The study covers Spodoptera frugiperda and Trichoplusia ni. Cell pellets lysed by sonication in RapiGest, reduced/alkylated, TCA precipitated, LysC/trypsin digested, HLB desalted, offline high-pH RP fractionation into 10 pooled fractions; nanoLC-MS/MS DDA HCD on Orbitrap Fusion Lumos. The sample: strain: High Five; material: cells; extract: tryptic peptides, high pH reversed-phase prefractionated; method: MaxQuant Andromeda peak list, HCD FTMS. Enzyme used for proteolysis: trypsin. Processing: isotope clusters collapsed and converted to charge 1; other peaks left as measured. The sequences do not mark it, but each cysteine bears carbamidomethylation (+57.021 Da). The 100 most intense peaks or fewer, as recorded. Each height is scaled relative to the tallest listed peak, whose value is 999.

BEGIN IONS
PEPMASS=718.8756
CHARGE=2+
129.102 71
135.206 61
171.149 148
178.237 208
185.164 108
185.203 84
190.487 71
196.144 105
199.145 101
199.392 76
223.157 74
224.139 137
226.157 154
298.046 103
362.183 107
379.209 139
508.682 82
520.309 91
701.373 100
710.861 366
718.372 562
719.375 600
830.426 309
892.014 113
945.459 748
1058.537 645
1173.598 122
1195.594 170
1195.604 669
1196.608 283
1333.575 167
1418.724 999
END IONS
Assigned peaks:
- 830.426: y7
- 1058.537: y9 +LD
- 1195.594: y10 +H
- 379.209: b3 +QLH
- 945.459: b8
- 224.139: b2-18
- 362.183: b3-17
Top hit: QLHLDSNHGFIR
ID confidence: strong
Precursor error: +3.2 ppm
Backbone bonds with an ion: 4 of 11
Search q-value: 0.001
Precursor neutral mass: 1435.737 Da
Stretches of unproven order: Q1-L2, L4-D5, S6-H8, G9-R12